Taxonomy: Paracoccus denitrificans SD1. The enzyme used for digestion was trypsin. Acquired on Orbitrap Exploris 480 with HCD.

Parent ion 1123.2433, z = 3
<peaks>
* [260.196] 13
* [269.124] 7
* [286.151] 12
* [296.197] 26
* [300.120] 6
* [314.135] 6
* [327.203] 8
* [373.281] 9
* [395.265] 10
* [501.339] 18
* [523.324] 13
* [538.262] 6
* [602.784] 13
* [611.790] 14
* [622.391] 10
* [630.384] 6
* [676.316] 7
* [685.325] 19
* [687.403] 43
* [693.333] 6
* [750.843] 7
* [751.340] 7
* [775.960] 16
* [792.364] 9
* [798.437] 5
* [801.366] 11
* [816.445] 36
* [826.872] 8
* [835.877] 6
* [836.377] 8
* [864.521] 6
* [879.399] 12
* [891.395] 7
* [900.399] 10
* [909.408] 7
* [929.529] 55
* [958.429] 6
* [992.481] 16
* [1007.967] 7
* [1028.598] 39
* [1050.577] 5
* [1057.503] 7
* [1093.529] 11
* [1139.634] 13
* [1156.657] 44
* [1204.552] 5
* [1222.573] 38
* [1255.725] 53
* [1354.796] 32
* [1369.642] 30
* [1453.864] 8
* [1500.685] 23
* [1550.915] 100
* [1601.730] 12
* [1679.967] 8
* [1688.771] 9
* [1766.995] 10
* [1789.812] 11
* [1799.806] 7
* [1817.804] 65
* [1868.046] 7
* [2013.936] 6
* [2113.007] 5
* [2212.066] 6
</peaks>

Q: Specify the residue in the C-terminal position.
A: K, that is, lysine.

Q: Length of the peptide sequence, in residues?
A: Residue count: 30.

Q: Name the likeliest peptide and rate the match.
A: ERPFYGELTEFMTSEPVVVQVLEGEGAILK [0.99]

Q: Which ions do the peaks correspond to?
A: 260.196: y2 | 269.124: b2-NH3 | 286.151: b2 | 296.197: internal-PVV | 314.135: internal-SEP | 327.203: internal-VVQ | 373.281: y3 | 395.265: internal-PVVV | 501.339: y5 | 523.324: internal-PVVVQ | 538.262: b9-H2O++ | 602.784: b10-H2O++ | 611.790: b10++ | 622.391: internal-PVVVQV | 630.384: y6 | 685.325: b11++ | 687.403: y7 | 693.333: b5 | 750.843: b12++ | 751.340: b12++ 13C | 775.960: y15++ | 792.364: b13-H2O++ | 798.437: y8-H2O | 801.366: b13++ | 816.445: y8 | 835.877: b14-H2O++ | 836.377: b14-NH3++ | 879.399: b7 | 900.399: b15-H2O++ | 909.408: b15++ | 929.529: y9 | 992.481: b8 | 1028.598: y10 | 1093.529: b9 | 1139.634: y11-NH3 | 1156.657: y11 | 1204.552: b10-H2O | 1222.573: b10 | 1255.725: y12 | 1354.796: y13 | 1369.642: b11 | 1453.864: y14 | 1500.685: b12 | 1550.915: y15 | 1601.730: b13 | 1679.967: y16 | 1688.771: b14 | 1766.995: y17 | 1789.812: a15 | 1799.806: b15-H2O | 1817.804: b15 | 1868.046: y18 | 2013.936: b17 | 2113.007: b18 | 2212.066: b19